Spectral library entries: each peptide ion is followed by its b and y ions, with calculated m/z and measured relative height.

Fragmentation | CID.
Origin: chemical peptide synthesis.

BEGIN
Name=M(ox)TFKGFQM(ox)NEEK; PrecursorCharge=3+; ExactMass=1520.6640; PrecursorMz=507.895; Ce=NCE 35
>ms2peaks
147.113=0.005 (y1)
203.103=0.003 (y3++)
249.090=0.034 (b2)
260.124=0.005 (y4++)
262.630=0.004 (b4++)
276.155=0.098 (y2)
291.141=0.002 (b5++)
333.642=0.013 (y5++)
364.675=0.021 (b6++)
396.159=0.010 (b3)
397.671=0.029 (y6++)
405.198=0.013 (y3)
428.705=0.019 (b7++)
471.205=0.159 (y7++)
499.716=0.184 (y8++)
502.222=1.000 (b8++)
519.241=0.045 (y4)
524.254=0.002 (b4)
563.763=0.060 (y9++)
581.275=0.006 (b5)
623.765=0.068 (b10++)
637.298=0.344 (y10++)
666.276=0.085 (y5)
687.822=0.149 (y11++)
688.286=0.149 (b11++)
728.344=0.019 (b6)
794.335=0.013 (y6)
856.402=0.005 (b7)
941.403=0.001 (y7)
998.425=0.005 (y8)
1003.438=0.001 (b8)
1117.480=0.001 (b9)
END

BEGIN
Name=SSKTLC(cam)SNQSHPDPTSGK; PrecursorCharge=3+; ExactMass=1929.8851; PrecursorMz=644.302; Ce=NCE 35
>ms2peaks
204.134=0.011 (y2)
245.137=0.002 (y5++)
291.166=0.033 (y3)
303.166=0.058 (b3)
339.168=0.005 (b6++)
351.177=0.025 (y7++)
392.214=0.013 (y4)
404.214=0.073 (b4)
419.706=0.032 (y8++)
439.705=0.007 (b8++)
463.222=0.020 (y9++)
489.267=0.685 (y5)
503.735=0.018 (b9++)
517.298=0.064 (b5)
527.252=0.011 (y10++)
547.251=0.014 (b10++)
584.273=0.063 (y11++)
604.294=0.028 (y6)
615.780=0.257 (b11++)
627.789=0.115 (y12++)
664.307=0.008 (b12++)
677.329=0.046 (b6)
701.346=0.550 (y7)
707.804=0.393 (y13++)
721.820=0.942 (b13++)
764.346=0.531 (y14++)
764.361=0.531 (b7)
770.346=0.011 (b14++)
814.870=1.000 (y15++)
820.870=0.044 (b15++)
838.405=0.064 (y8)
864.386=0.032 (b16++)
878.918=0.066 (y16++)
922.434=0.007 (y17++)
925.437=0.050 (y9)
1006.462=0.019 (b9)
1053.496=0.007 (y10)
1093.494=0.033 (b10)
1167.539=0.008 (y11)
1230.553=0.024 (b11)
1254.571=0.020 (y12)
1327.606=0.001 (b12)
1414.602=0.005 (y13)
1442.633=0.003 (b13)
END

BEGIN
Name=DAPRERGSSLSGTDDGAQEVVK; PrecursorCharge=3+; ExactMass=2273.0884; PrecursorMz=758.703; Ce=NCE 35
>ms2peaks
246.181=0.038 (y2)
284.124=0.002 (b3)
285.138=0.002 (b5++)
337.198=0.001 (y6++)
345.250=0.038 (y3)
363.188=0.011 (b6++)
391.699=0.003 (b7++)
423.222=0.003 (y8++)
435.215=0.005 (b8++)
440.225=0.012 (b4)
474.292=0.020 (y4)
480.735=0.003 (y9++)
531.259=0.005 (y10++)
535.273=0.046 (b10++)
559.770=0.008 (y11++)
569.268=0.031 (b5)
578.789=0.020 (b11++)
602.351=0.017 (y5)
603.286=0.009 (y12++)
607.300=0.022 (b12++)
657.823=0.111 (b13++)
673.388=0.020 (y6)
703.344=0.009 (y14++)
715.337=0.486 (b14++)
725.369=0.031 (b6)
730.409=0.243 (y7)
772.850=0.359 (b15++)
775.371=0.011 (y16++)
782.390=0.005 (b7)
801.361=0.255 (b16++)
836.880=0.341 (b17++)
845.436=0.185 (y8)
853.421=0.051 (y17++)
869.422=0.004 (b8)
900.909=0.305 (b18++)
917.943=0.012 (y18++)
956.454=0.073 (b9)
960.463=0.030 (y9)
965.430=1.000 (b19++)
1014.964=0.608 (b20++)
1044.519=0.007 (y20++)
1061.511=0.016 (y10)
1064.499=0.429 (b21++)
1069.538=0.004 (b10)
1080.038=0.002 (y21++)
1118.532=0.031 (y11)
1156.571=0.002 (b11)
1205.564=0.023 (y12)
1213.592=0.002 (b12)
1314.640=0.002 (b13)
1318.649=0.006 (y13)
1405.681=0.002 (y14)
1429.667=0.005 (b14)
1492.713=0.002 (y15)
1544.694=0.002 (b15)
1549.734=0.004 (y16)
1672.752=0.001 (b17)
1834.878=0.001 (y18)
END

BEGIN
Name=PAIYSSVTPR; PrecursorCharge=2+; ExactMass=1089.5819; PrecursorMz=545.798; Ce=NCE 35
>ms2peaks
169.097=0.218 (b2)
175.119=0.014 (y1)
272.172=0.125 (y2)
280.164=0.002 (y5++)
282.181=0.295 (b3)
323.680=0.004 (y6++)
373.219=0.261 (y3)
405.211=0.003 (y7++)
445.245=0.253 (b4)
461.753=0.040 (y8++)
472.288=0.145 (y4)
497.272=0.017 (y9++)
532.277=0.106 (b5)
559.320=0.256 (y5)
619.309=0.045 (b6)
646.352=0.632 (y6)
718.377=0.058 (b7)
809.415=1.000 (y7)
819.425=0.066 (b8)
916.477=0.007 (b9)
922.499=0.565 (y8)
993.536=0.108 (y9)
END

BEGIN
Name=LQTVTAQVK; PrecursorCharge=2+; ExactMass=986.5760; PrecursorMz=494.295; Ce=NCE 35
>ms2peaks
147.113=0.008 (y1)
242.150=0.530 (b2)
246.181=0.019 (y2)
273.666=0.001 (y5++)
323.200=0.001 (y6++)
343.198=0.116 (b3)
374.240=0.035 (y3)
442.266=0.043 (b4)
543.314=0.018 (b5)
546.325=0.239 (y5)
614.351=0.010 (b6)
645.393=0.249 (y6)
742.409=0.011 (b7)
746.441=1.000 (y7)
841.478=0.026 (b8)
874.499=0.009 (y8)
END

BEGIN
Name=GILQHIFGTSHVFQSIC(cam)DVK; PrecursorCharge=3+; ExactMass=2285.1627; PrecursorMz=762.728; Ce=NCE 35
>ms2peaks
246.181=0.142 (y2)
261.123=0.020 (y4++)
275.161=0.013 (b5++)
284.197=0.032 (b3)
361.181=0.061 (y6++)
361.208=0.061 (y3)
405.237=0.011 (b7++)
412.255=0.027 (b4)
425.210=0.016 (y7++)
484.272=0.017 (b9++)
498.745=0.049 (y8++)
521.239=0.152 (y4)
548.279=0.031 (y9++)
549.314=0.143 (b5)
596.317=0.354 (b11++)
616.808=0.320 (y10++)
634.323=0.116 (y5)
645.851=0.582 (b12++)
660.324=0.090 (y11++)
662.398=0.397 (b6)
710.848=0.095 (y12++)
719.385=0.323 (b13++)
721.355=0.405 (y6)
739.359=0.231 (y13++)
783.415=0.234 (b14++)
809.467=0.124 (b7)
812.893=0.494 (y14++)
826.931=0.068 (b15++)
849.413=0.176 (y7)
866.488=0.119 (b8)
869.435=0.203 (y15++)
883.473=0.107 (b16++)
937.965=0.736 (y16++)
963.488=0.159 (b17++)
967.536=0.130 (b9)
996.482=0.848 (y8)
1001.994=0.177 (y17++)
1021.002=1.000 (b18++)
1054.568=0.111 (b10)
1095.550=0.258 (y9)
1191.627=0.043 (b11)
1232.609=0.042 (y10)
1290.695=0.037 (b12)
1319.641=0.016 (y11)
1437.764=0.032 (b13)
1565.822=0.003 (b14)
1624.779=0.020 (y14)
1737.863=0.002 (y15)
END

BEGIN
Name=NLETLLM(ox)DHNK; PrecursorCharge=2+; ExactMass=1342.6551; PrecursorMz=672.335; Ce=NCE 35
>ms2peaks
228.134=0.275 (b2)
261.156=0.179 (y2)
357.177=0.278 (b3)
387.184=0.015 (y6++)
398.215=0.202 (y3)
443.726=0.053 (y7++)
458.225=0.146 (b4)
494.250=0.088 (y8++)
513.242=0.205 (y4)
542.261=0.065 (b9++)
558.771=0.651 (y9++)
571.309=0.141 (b5)
599.282=0.039 (b10++)
615.313=0.331 (y10++)
660.277=0.527 (y5)
684.393=0.081 (b6)
773.361=0.904 (y6)
831.428=0.061 (b7)
886.445=0.479 (y7)
946.455=0.149 (b8)
987.493=1.000 (y8)
1083.514=0.307 (b9)
1116.535=0.736 (y9)
1197.557=0.209 (b10)
END

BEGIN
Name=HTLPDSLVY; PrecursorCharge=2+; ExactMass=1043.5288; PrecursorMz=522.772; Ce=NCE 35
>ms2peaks
182.081=0.112 (y1)
225.129=0.001 (b4++)
239.114=0.003 (b2)
281.150=0.047 (y2)
326.158=0.002 (b6++)
352.198=0.004 (b3)
382.701=0.147 (b7++)
394.234=0.003 (y3)
432.235=1.000 (b8++)
481.266=0.003 (y4)
564.278=0.003 (b5)
596.293=0.001 (y5)
651.310=0.014 (b6)
693.345=0.008 (y6)
764.394=0.258 (b7)
806.429=0.001 (y7)
863.462=0.410 (b8)
907.477=0.001 (y8)
END

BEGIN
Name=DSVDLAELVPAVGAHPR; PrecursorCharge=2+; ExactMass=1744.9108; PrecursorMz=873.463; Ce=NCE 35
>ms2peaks
272.172=0.021 (y2)
302.135=0.005 (b3)
402.727=0.004 (y8++)
409.231=0.023 (y3)
417.162=0.013 (b4)
452.262=0.005 (y9++)
480.268=0.010 (y4)
530.246=0.018 (b5)
537.289=0.107 (y5)
573.325=0.011 (y11++)
601.283=0.026 (b6)
608.844=0.009 (y12++)
636.358=0.031 (y6)
665.385=0.023 (y13++)
707.395=0.023 (y7)
722.899=0.018 (y14++)
730.325=0.064 (b7)
737.880=0.001 (b15++)
772.433=0.013 (y15++)
786.407=0.005 (b16++)
804.448=1.000 (y8)
815.949=0.036 (y16++)
843.409=0.132 (b8)
903.516=0.264 (y9)
942.478=0.131 (b9)
1016.600=0.140 (y10)
1039.531=0.005 (b10)
1110.568=0.013 (b11)
1145.643=0.134 (y11)
1209.636=0.017 (b12)
1216.680=0.080 (y12)
1266.658=0.003 (b13)
1329.764=0.007 (y13)
1337.695=0.008 (b14)
1444.791=0.004 (y14)
1474.754=0.047 (b15)
1571.806=0.002 (b16)
END

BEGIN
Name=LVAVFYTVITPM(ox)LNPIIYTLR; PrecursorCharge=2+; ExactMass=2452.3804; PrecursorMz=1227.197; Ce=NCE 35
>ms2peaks
383.265=0.005 (b4)
389.251=0.009 (y3)
530.334=0.027 (b5)
552.314=0.112 (y4)
625.352=0.015 (y10++)
665.398=0.043 (y5)
693.397=0.041 (b6)
724.403=0.021 (y12++)
778.482=0.021 (y6)
794.445=0.074 (b7)
830.479=0.012 (y14++)
875.535=0.284 (y7)
893.513=0.165 (b8)
962.534=0.027 (y16++)
989.578=0.223 (y8)
1006.597=0.194 (b9)
1085.603=0.014 (y18++)
1102.662=0.018 (y9)
1107.645=0.275 (b10)
1121.121=0.079 (y19++)
1170.655=0.037 (y20++)
1204.698=0.020 (b11)
1249.697=0.008 (y10)
1346.750=1.000 (y11)
1351.733=0.023 (b12)
1447.798=0.509 (y12)
1464.817=0.015 (b13)
1560.882=0.334 (y13)
1578.860=0.023 (b14)
1659.950=0.038 (y14)
1675.913=0.004 (b15)
1760.998=0.039 (y15)
1788.997=0.008 (b16)
1902.081=0.018 (b17)
END